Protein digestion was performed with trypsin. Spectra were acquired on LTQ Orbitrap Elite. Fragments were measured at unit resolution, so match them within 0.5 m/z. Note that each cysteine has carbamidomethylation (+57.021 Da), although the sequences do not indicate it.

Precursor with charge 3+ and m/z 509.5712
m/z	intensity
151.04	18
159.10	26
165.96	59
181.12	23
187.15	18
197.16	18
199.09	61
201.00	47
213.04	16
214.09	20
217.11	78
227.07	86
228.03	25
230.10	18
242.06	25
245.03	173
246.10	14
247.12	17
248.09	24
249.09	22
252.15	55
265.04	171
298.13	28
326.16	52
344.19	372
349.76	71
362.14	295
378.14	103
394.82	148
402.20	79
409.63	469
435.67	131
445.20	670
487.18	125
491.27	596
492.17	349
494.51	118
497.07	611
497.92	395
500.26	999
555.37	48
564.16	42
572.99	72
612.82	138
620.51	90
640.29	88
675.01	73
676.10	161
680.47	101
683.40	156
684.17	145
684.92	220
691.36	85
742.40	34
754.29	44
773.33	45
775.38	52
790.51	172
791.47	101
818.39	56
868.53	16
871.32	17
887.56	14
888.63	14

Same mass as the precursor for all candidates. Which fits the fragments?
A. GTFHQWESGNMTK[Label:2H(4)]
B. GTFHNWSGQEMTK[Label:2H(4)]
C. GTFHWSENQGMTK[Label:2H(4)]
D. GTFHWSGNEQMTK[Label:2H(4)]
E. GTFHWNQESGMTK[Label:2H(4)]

D. Number of matched b and y ions: 8 for A, 7 for B, 5 for C, 10 for D and 7 for E.

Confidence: 0.90
Fragment assignments:
684.92: y11^2
435.67: b8-NH3^2 or b8-H2O^2
378.14: y6^2 or b7-H2O^2
640.29: y5
572.99: b10^2
349.76: b6-H2O^2
252.15: y2
773.33: b7
754.29: y6